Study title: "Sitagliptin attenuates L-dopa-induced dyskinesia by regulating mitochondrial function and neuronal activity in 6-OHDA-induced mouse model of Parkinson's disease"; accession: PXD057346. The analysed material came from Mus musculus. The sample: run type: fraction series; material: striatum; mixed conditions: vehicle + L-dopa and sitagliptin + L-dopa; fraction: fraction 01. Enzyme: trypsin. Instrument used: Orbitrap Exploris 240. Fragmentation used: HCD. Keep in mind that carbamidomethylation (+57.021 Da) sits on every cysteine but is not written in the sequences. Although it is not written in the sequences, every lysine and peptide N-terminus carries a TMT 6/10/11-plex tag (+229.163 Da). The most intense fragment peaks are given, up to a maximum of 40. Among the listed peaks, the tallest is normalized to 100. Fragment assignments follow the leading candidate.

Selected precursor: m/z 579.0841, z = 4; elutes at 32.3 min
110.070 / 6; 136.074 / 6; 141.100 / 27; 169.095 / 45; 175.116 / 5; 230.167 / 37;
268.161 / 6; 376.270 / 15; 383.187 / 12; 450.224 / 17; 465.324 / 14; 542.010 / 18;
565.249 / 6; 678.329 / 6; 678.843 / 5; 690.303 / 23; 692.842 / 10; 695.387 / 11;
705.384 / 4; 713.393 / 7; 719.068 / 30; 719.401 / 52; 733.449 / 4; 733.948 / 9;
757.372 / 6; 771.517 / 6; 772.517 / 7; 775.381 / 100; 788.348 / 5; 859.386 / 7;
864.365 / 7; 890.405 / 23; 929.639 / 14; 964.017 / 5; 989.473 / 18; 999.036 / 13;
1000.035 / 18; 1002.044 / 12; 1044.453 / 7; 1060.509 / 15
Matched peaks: 376.270 (y1 +K), 929.639 (y4 +PVK), 465.324 (y4^2+), 542.010 (y8^3+), 690.303 (b4), 864.365 (b6 +SS), 692.842 (b8^2+ +YK), 136.074 (imm(Y)), 230.167 (intact tag)
Potential peptides:
* SEEDSSYKPVKK (confidence 90%)
Molecular formula: C92[13C]16H177N19[15N]4O31; Calculated monoisotopic mass: 2312.3399 Da; Explained intensity: 22%; Backbone bonds with an ion: 4 of 11; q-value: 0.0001; Protein's organism: Mus musculus; Precursor neutral mass: 2312.307 Da; Residues the ladder does not order: S1-D4, Y7-K8, P9-K11